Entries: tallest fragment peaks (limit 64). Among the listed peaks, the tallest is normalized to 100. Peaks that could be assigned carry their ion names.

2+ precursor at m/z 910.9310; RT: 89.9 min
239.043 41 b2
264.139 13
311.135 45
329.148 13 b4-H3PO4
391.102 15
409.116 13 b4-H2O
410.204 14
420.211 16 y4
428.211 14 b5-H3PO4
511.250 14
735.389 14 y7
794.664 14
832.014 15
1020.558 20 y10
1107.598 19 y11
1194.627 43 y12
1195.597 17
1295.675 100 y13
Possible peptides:
#1 S[Phospho]ASTVTSSATITTLDSAK (weak)
#2 SAS[Phospho]TVTSSATITTLDSAK (very weak)
#3 SAST[Phospho]VTSSATITTLDSAK (very weak)
Too few site-determining ions to place the modification firmly.
Protein match: AIP3 domain-containing protein (C14F11.4, B3WFT8); Protein's organism: Caenorhabditis elegans; Measured neutral mass: 1819.847 Da

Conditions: Material from Caenorhabditis elegans was analysed. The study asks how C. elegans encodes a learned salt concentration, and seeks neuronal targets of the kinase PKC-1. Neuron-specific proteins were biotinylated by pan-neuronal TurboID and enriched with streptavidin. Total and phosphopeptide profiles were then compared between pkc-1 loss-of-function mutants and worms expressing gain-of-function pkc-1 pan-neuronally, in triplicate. Experimental condition: material: whole animals, neuronal proteins labelled by TurboID; genotype: pan-neuronal pkc-1(A160E) gain of function; pan-neuronal TurboID; time: young adult; extract: streptavidin-enriched proteins, phosphopeptides. enzyme=trypsin. Instrument = Q Exactive HF; fragmentation = HCD.